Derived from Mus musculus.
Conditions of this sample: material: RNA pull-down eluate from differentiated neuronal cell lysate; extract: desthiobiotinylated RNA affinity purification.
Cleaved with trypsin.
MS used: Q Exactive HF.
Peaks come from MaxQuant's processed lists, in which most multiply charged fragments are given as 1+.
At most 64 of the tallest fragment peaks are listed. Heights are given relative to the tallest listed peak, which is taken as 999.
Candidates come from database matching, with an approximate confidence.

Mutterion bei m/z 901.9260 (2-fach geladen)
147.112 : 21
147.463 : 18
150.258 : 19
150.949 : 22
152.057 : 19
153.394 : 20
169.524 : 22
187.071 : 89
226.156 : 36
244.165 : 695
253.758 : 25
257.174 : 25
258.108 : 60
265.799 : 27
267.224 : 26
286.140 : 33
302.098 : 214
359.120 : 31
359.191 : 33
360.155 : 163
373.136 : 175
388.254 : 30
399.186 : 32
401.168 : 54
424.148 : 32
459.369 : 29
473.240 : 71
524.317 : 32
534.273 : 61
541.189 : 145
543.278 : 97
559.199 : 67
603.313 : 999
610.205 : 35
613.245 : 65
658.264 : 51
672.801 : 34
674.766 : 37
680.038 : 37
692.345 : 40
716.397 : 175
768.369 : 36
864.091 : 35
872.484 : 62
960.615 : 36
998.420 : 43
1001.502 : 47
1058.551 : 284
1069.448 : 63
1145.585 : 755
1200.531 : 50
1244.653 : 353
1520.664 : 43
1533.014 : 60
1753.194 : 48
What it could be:
1. AGEDGEVSGEGVLPFDPK (99%)
Modifications: none
Monoisotopic mass: 1801.8370 Da
Mass error: +0.2 ppm
Explained intensity: 81%
Backbone bonds with an ion: 11 of 17
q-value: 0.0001
Source protein: Activating signal cointegrator 1 complex subunit 3 (Ascc3, E9PZJ8)
Residues: 354-371
Protein's organism: Mus musculus
Observed mass: 1801.837 Da
Annotation:
y1: 147.112
int GE: 187.071
y2-H2O: 226.156
y2: 244.165
b3: 258.108
int GEV: 286.140
int GED: 302.098
int GEDG: 359.120
y3: 359.191
int PFD: 360.155
b4: 373.136
int DGEV: 401.168
int LPFD: 473.240
b6-H2O: 541.189
b6: 559.199
y5: 603.313
b7: 658.264
y6: 716.397
y8: 872.484
y10: 1058.551
b12-H2O: 1069.448
y11: 1145.585
b13: 1200.531
y12: 1244.653